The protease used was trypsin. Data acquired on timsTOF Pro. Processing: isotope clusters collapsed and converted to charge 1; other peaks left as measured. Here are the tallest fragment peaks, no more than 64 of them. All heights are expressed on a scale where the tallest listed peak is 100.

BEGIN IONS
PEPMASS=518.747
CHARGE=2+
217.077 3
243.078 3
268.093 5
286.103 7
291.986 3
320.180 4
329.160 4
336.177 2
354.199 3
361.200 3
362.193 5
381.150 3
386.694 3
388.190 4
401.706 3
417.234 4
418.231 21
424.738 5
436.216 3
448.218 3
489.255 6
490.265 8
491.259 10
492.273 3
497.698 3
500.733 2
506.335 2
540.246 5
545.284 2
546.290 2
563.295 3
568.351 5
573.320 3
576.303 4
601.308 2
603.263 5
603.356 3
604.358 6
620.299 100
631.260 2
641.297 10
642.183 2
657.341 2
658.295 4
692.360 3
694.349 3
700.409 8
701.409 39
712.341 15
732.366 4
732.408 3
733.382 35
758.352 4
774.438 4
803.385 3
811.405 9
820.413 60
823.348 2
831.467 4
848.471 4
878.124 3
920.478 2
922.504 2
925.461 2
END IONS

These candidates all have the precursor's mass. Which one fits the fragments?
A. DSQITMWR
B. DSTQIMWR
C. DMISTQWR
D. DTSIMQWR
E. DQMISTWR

D.

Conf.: 99%
Identified fragments: b3-H2O = 286.103, y2 = 361.200, y6-H2O^2 = 401.706, y3 = 489.255, y4 = 620.299, b6-H2O = 658.295, y5 = 733.382, y6-NH3 = 803.385, y6 = 820.413